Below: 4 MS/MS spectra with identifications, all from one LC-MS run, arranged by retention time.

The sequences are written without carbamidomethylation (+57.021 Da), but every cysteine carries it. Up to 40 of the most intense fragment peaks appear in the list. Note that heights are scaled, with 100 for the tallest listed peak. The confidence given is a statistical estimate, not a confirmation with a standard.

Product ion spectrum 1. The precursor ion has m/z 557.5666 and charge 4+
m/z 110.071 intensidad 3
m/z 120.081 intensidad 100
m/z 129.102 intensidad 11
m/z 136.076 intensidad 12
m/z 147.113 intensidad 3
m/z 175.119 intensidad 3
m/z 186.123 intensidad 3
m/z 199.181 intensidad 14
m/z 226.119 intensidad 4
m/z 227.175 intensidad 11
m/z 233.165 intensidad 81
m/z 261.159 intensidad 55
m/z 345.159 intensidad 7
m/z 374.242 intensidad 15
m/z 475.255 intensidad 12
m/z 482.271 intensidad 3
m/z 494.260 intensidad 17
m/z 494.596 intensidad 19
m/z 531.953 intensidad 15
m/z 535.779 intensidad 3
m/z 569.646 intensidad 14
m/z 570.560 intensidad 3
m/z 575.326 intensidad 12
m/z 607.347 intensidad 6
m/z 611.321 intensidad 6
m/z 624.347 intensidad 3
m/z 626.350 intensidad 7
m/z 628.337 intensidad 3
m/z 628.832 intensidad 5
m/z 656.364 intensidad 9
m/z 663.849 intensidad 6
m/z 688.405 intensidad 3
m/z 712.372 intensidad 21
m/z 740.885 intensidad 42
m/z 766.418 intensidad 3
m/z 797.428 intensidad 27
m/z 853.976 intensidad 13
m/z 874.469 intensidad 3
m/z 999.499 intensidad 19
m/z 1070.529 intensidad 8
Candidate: FLFLLLGPAGKAPQYHEIGR
Probability correct: 99%
Also possible: -
Share of listed intensity explained: 90%
Protein's organism: Homo sapiens
Stretches of unproven order: F1-L2, G10-K11, P13-Y15, H16-G19
Peak assignments:
m/z 110.071 intensidad 3 [H immonium]
m/z 120.081 intensidad 100 [F immonium]
m/z 129.102 intensidad 11 [none]
m/z 136.076 intensidad 12 [Y immonium]
m/z 147.113 intensidad 3 [none]
m/z 175.119 intensidad 3 [y1]
m/z 186.123 intensidad 3 [int(GK)]
m/z 199.181 intensidad 14 [int(LL-CO)]
m/z 226.119 intensidad 4 [int(PQ)]
m/z 227.175 intensidad 11 [int(LL)]
m/z 233.165 intensidad 81 [a2]
m/z 261.159 intensidad 55 [b2]
m/z 345.159 intensidad 7 [none]
m/z 374.242 intensidad 15 [int(LFL)]
m/z 475.255 intensidad 12 [y13+++]
m/z 482.271 intensidad 3 [none]
m/z 494.260 intensidad 17 [y14+++]
m/z 494.596 intensidad 19 [y14+++ iso1]
m/z 531.953 intensidad 15 [y15+++]
m/z 535.779 intensidad 3 [y9++]
m/z 569.646 intensidad 14 [y16+++]
m/z 570.560 intensidad 3 [none]
m/z 575.326 intensidad 12 [none]
m/z 607.347 intensidad 6 [y17+++]
m/z 611.321 intensidad 6 [y5]
m/z 624.347 intensidad 3 [none]
m/z 626.350 intensidad 7 [none]
m/z 628.337 intensidad 3 [y11++]
m/z 628.832 intensidad 5 [none]
m/z 656.364 intensidad 9 [y18+++]
m/z 663.849 intensidad 6 [y12++]
m/z 688.405 intensidad 3 [none]
m/z 712.372 intensidad 21 [y13++]
m/z 740.885 intensidad 42 [y14++]
m/z 766.418 intensidad 3 [none]
m/z 797.428 intensidad 27 [y15++]
m/z 853.976 intensidad 13 [y16++]
m/z 874.469 intensidad 3 [none]
m/z 999.499 intensidad 19 [y8]
m/z 1070.529 intensidad 8 [y9]

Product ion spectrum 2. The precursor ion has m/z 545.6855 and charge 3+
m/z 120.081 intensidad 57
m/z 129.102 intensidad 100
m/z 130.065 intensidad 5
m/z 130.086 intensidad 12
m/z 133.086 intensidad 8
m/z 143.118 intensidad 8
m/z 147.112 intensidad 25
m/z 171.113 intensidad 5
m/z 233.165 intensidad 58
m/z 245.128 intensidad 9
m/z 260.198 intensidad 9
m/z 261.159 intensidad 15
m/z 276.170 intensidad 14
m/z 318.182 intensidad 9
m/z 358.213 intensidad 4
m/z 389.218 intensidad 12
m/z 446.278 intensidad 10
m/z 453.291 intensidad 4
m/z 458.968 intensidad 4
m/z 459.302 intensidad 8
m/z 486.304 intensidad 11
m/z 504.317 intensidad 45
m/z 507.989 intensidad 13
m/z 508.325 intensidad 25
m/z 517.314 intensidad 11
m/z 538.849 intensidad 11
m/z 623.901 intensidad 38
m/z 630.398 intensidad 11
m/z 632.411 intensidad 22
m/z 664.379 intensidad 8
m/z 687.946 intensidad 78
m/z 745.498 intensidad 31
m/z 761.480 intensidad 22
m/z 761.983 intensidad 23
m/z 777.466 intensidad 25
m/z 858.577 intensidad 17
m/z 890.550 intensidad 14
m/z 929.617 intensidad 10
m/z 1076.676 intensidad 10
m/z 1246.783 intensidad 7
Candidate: IFKGIFAIIKPFLK
Probability correct: 99%
Also possible: -
Share of listed intensity explained: 90%
Protein's organism: Homo sapiens
Stretches of unproven order: P11-F12
Peak assignments:
m/z 120.081 intensidad 57 [F immonium]
m/z 129.102 intensidad 100 [y1-H2O]
m/z 130.065 intensidad 5 [none]
m/z 130.086 intensidad 12 [y1-NH3]
m/z 133.086 intensidad 8 [none]
m/z 143.118 intensidad 8 [int(GI-CO)]
m/z 147.112 intensidad 25 [y1]
m/z 171.113 intensidad 5 [int(GI)]
m/z 233.165 intensidad 58 [a2]
m/z 245.128 intensidad 9 [int(PF)]
m/z 260.198 intensidad 9 [y2]
m/z 261.159 intensidad 15 [b2]
m/z 276.170 intensidad 14 [int(FK)]
m/z 318.182 intensidad 9 [int(GIF)]
m/z 358.213 intensidad 4 [int(PFL)]
m/z 389.218 intensidad 12 [int(GIFA)]
m/z 446.278 intensidad 10 [b4]
m/z 453.291 intensidad 4 [none]
m/z 458.968 intensidad 4 [y12+++]
m/z 459.302 intensidad 8 [none]
m/z 486.304 intensidad 11 [y4-H2O]
m/z 504.317 intensidad 45 [y4]
m/z 507.989 intensidad 13 [y13+++]
m/z 508.325 intensidad 25 [none]
m/z 517.314 intensidad 11 [none]
m/z 538.849 intensidad 11 [y9++]
m/z 623.901 intensidad 38 [y11++]
m/z 630.398 intensidad 11 [none]
m/z 632.411 intensidad 22 [y5]
m/z 664.379 intensidad 8 [none]
m/z 687.946 intensidad 78 [y12++]
m/z 745.498 intensidad 31 [y6]
m/z 761.480 intensidad 22 [y13++]
m/z 761.983 intensidad 23 [y13++ iso1]
m/z 777.466 intensidad 25 [b7]
m/z 858.577 intensidad 17 [y7]
m/z 890.550 intensidad 14 [b8]
m/z 929.617 intensidad 10 [y8]
m/z 1076.676 intensidad 10 [y9]
m/z 1246.783 intensidad 7 [y11]

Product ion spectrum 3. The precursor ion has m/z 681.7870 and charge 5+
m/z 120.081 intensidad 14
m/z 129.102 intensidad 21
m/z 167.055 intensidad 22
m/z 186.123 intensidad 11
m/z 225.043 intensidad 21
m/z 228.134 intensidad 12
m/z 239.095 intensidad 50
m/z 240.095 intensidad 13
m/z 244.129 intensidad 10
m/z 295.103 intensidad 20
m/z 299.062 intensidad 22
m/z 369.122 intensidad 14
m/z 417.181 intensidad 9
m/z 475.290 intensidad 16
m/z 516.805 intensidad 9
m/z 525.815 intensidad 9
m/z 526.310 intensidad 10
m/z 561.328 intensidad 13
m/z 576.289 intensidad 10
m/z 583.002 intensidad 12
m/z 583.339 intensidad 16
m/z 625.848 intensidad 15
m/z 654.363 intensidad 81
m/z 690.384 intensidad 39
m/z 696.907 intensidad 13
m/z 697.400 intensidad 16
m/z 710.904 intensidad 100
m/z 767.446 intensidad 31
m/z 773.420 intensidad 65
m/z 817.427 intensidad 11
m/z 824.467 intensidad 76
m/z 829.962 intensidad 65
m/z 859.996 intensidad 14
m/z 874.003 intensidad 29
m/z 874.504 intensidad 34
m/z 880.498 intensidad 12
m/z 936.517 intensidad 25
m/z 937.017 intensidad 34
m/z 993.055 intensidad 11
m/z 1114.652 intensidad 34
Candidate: RRGIALPANTAEGLLNVIGMDKPLTLPDFLAK
Probability correct: 90%
Also possible: -
Share of listed intensity explained: 75%
Protein's organism: Homo sapiens
Stretches of unproven order: R1-N9, G19-K22, P23-L26, P27-K32
Peak assignments:
m/z 120.081 intensidad 14 [F immonium]
m/z 129.102 intensidad 21 [y1-H2O]
m/z 167.055 intensidad 22 [none]
m/z 186.123 intensidad 11 [none]
m/z 225.043 intensidad 21 [none]
m/z 228.134 intensidad 12 [int(LN)]
m/z 239.095 intensidad 50 [none]
m/z 240.095 intensidad 13 [none]
m/z 244.129 intensidad 10 [int(DK)]
m/z 295.103 intensidad 20 [none]
m/z 299.062 intensidad 22 [none]
m/z 369.122 intensidad 14 [none]
m/z 417.181 intensidad 9 [int(IGMD)]
m/z 475.290 intensidad 16 [b9++]
m/z 516.805 intensidad 9 [b10-H2O++]
m/z 525.815 intensidad 9 [b10++]
m/z 526.310 intensidad 10 [none]
m/z 561.328 intensidad 13 [b11++]
m/z 576.289 intensidad 10 [none]
m/z 583.002 intensidad 12 [b17+++]
m/z 583.339 intensidad 16 [b17+++ iso1]
m/z 625.848 intensidad 15 [b12++]
m/z 654.363 intensidad 81 [b13++]
m/z 690.384 intensidad 39 [y6]
m/z 696.907 intensidad 13 [none]
m/z 697.400 intensidad 16 [none]
m/z 710.904 intensidad 100 [b14++]
m/z 767.446 intensidad 31 [b15++]
m/z 773.420 intensidad 65 [y14++]
m/z 817.427 intensidad 11 [none]
m/z 824.467 intensidad 76 [b16++]
m/z 829.962 intensidad 65 [y15++]
m/z 859.996 intensidad 14 [none]
m/z 874.003 intensidad 29 [b17++]
m/z 874.504 intensidad 34 [b17++ iso1]
m/z 880.498 intensidad 12 [none]
m/z 936.517 intensidad 25 [y17++]
m/z 937.017 intensidad 34 [y17++ iso1]
m/z 993.055 intensidad 11 [y18++]
m/z 1114.652 intensidad 34 [y10]

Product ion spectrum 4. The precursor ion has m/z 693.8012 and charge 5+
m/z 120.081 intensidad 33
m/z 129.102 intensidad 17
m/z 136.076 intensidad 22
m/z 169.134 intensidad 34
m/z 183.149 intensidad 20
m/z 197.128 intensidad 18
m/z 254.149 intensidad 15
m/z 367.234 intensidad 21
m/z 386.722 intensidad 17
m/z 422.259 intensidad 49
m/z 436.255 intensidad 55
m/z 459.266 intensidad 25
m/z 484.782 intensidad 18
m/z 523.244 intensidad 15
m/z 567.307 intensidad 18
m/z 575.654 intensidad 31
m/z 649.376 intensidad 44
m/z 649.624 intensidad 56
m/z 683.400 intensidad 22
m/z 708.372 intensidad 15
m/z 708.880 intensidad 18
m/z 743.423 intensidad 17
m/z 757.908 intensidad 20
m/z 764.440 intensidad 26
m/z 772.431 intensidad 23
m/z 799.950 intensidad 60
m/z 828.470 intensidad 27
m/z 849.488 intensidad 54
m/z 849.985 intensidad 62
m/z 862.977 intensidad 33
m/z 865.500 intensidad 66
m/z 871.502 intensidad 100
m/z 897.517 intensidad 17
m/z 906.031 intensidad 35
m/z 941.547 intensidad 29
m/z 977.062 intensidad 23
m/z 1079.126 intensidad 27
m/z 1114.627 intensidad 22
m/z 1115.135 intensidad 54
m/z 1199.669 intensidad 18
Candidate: KAKEAPFVPVGIAGFAAIVAYGLYKLKSRGNTK
Probability correct: 90%
Also possible: -
Share of listed intensity explained: 71%
Protein's organism: Homo sapiens
Stretches of unproven order: K1-F7, G11-I12, Y21-K33
Peak assignments:
m/z 120.081 intensidad 33 [F immonium]
m/z 129.102 intensidad 17 [y1-H2O]
m/z 136.076 intensidad 22 [Y immonium]
m/z 169.134 intensidad 34 [int(VP-CO)]
m/z 183.149 intensidad 20 [none]
m/z 197.128 intensidad 18 [int(VP)]
m/z 254.149 intensidad 15 [int(PVG)]
m/z 367.234 intensidad 21 [int(PVGI)]
m/z 386.722 intensidad 17 [b7++]
m/z 422.259 intensidad 49 [none]
m/z 436.255 intensidad 55 [b8++]
m/z 459.266 intensidad 25 [none]
m/z 484.782 intensidad 18 [b9++]
m/z 523.244 intensidad 15 [none]
m/z 567.307 intensidad 18 [none]
m/z 575.654 intensidad 31 [none]
m/z 649.376 intensidad 44 [none]
m/z 649.624 intensidad 56 [none]
m/z 683.400 intensidad 22 [b14++]
m/z 708.372 intensidad 15 [none]
m/z 708.880 intensidad 18 [none]
m/z 743.423 intensidad 17 [y21+++]
m/z 757.908 intensidad 20 [none]
m/z 764.440 intensidad 26 [y13++]
m/z 772.431 intensidad 23 [b7]
m/z 799.950 intensidad 60 [y14++]
m/z 828.470 intensidad 27 [none]
m/z 849.488 intensidad 54 [y15++]
m/z 849.985 intensidad 62 [y15++ iso1]
m/z 862.977 intensidad 33 [none]
m/z 865.500 intensidad 66 [y25+++]
m/z 871.502 intensidad 100 [b8]
m/z 897.517 intensidad 17 [y16-NH3++]
m/z 906.031 intensidad 35 [y16++]
m/z 941.547 intensidad 29 [y17++]
m/z 977.062 intensidad 23 [y18++]
m/z 1079.126 intensidad 27 [y20++]
m/z 1114.627 intensidad 22 [y21++]
m/z 1115.135 intensidad 54 [y21++ iso1]
m/z 1199.669 intensidad 18 [y23++]

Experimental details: The analysed material came from Homo sapiens. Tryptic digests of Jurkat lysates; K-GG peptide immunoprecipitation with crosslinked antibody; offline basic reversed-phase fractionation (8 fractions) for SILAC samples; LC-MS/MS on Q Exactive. Recorded for this sample: extract: K-GG peptide immunoprecipitation; dose: 5 mg protein input. Proteins were digested with trypsin. MS/MS fragmentation: HCD.